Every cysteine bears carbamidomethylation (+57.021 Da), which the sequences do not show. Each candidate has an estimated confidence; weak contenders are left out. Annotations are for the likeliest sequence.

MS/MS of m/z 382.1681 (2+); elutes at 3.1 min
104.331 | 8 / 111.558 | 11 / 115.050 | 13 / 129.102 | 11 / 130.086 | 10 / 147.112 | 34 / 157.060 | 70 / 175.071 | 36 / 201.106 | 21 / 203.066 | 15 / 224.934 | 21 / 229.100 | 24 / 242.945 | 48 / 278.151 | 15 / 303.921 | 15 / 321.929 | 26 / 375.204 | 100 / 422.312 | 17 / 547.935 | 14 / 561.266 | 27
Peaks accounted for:
mz,ion
147.112,y1 +K
278.151,y2 +M
375.204,y3 +P
561.266,y5 +GE
203.066,b2 +SD
129.102,y1-H2O
130.086,y1-NH3
175.071,a2
201.106,internal PM-CO
229.100,internal PM
Interpretation: SDGEPMK, probable, 90%
Mods: none; Monoisotopic mass: 762.3218 Da; Explained intensity: 55%; Bonds covered: 4 of 6; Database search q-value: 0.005

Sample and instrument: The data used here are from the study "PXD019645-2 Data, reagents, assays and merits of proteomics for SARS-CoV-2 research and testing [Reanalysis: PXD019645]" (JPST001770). Cell line proteomes, deep-scale with peptide fractionation; LC-MS/MS on an Orbitrap Fusion Lumos; reanalysed with MaxQuant. Proteolytic enzyme: trypsin. The instrument used was Orbitrap Fusion Lumos.